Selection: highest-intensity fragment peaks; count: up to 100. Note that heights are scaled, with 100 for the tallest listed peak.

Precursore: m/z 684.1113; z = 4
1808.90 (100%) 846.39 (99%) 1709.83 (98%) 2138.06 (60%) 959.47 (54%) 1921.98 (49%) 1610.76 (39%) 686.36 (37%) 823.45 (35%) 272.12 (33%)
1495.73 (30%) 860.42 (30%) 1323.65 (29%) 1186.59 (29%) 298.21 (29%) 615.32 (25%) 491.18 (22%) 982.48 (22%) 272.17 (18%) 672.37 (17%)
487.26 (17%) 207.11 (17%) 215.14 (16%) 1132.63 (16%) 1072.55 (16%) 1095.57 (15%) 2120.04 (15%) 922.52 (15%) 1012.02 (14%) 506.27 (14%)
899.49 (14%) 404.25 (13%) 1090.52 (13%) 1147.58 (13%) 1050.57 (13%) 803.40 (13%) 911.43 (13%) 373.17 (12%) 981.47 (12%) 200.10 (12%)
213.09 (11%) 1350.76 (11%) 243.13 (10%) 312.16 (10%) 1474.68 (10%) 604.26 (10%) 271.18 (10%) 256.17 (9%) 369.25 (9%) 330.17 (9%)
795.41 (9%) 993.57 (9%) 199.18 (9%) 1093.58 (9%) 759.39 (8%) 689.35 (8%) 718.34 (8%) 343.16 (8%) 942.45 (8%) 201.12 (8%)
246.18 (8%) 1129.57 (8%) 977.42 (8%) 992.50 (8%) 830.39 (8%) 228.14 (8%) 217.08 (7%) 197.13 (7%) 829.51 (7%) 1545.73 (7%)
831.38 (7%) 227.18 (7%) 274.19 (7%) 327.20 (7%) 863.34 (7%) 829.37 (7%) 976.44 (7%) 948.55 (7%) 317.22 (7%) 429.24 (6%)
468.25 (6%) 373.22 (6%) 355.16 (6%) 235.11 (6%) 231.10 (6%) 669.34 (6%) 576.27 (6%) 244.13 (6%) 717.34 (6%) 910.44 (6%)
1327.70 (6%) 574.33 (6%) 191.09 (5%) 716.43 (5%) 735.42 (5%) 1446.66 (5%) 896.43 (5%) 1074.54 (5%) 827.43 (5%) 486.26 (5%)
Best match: ALLAAGVDTLVVDTAHGHQESMISAVK (99%)
Calculated monoisotopic mass: 2732.4167 Da | Precursor error: -0.2 ppm | Matched intensity: 42% | Source protein: GMP reductase (guaB3, A0ABY3ZAC7) | Residues: 233-259 | Species: Streptomyces rimosus | Neutral mass: 2732.416 Da | Order not fixed by the main ion series: A1-L3, G6-V7, T14-A15, Q19-I23, V26-K27
Annotated peaks: internal AAG 200.10; internal AGV 228.14; y2 246.18; internal LAA 256.17; internal GVD 272.12; b3 298.21; internal DTL-H2O 312.16; y3 317.22; internal DTL 330.17; internal AGVD 343.16; b4 369.25; internal GVDT 373.17; y4 404.25; internal VDTL 429.24; y17-NH3++ 896.43; y9 992.50; y19++ 1012.02; y10 1129.57; y22++ 1147.58; y11 1186.59; y12 1323.65; y14 1495.73; y15 1610.76; y16 1709.83; y17 1808.90; y18 1921.98; y20-H2O 2120.04; y20 2138.06

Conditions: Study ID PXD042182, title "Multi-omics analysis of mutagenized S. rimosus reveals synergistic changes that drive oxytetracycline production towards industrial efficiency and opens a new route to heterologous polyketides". Sample from Streptomyces rimosus subsp. rimosus. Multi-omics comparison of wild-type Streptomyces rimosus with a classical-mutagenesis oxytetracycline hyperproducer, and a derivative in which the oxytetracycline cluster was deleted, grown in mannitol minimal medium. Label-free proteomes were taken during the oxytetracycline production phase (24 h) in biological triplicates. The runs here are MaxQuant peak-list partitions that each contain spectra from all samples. The digest was prepared with trypsin. For these measurements the instrument was Q Exactive HF. Note that fragments of known charge are reported as if singly charged.